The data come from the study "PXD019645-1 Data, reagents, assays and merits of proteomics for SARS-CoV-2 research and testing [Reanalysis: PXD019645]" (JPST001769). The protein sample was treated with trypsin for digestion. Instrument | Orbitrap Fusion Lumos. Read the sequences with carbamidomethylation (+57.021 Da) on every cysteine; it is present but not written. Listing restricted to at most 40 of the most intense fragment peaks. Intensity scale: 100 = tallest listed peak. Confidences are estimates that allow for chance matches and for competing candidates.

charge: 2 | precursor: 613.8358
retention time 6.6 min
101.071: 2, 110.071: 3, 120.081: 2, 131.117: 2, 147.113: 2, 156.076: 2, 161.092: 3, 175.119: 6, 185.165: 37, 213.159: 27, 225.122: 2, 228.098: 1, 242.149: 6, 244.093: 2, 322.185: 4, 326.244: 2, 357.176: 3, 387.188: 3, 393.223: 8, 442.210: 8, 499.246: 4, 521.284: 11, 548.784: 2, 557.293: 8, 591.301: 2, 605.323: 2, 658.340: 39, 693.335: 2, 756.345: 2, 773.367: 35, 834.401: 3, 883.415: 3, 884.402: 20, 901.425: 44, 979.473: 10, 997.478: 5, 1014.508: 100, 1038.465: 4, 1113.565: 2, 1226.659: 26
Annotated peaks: [(175.119, "y1 +R"), (322.185, "y2 +F"), (393.223, "y3 +A"), (521.284, "y4 +Q"), (658.340, "y5 +H"), (773.367, "y6 +D"), (387.188, "y6^2+"), (901.425, "y7 +Q"), (1014.508, "y8 +L"), (557.293, "y9^2+ +V"), (213.159, "b2 +LV"), (326.244, "b3 +L"), (756.345, "y6-17"), (883.415, "y7-18"), (884.402, "y7-17"), (442.210, "y7-18^2+"), (997.478, "y8-17"), (499.246, "y8-17^2+"), (548.784, "y9-17^2+"), (185.165, "a2"), (605.323, "prec-17^2+"), (1226.659, "prec"), (242.149, "LQ internal"), (244.093, "QD internal"), (357.176, "LQD internal"), (101.071, "Imm-Q"), (110.071, "Imm-H"), (120.081, "Imm-F")]
Plausible peptides:
1. LVLQDHQAFR, very strong, 99%
Modifications: none
Formula: C55H87N17O15
Precursor error: +0.2 ppm
Explained intensity: 92%
Bonds covered: 9 of 9
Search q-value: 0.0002
Neutral mass: 1225.657 Da
Order taken from the database: none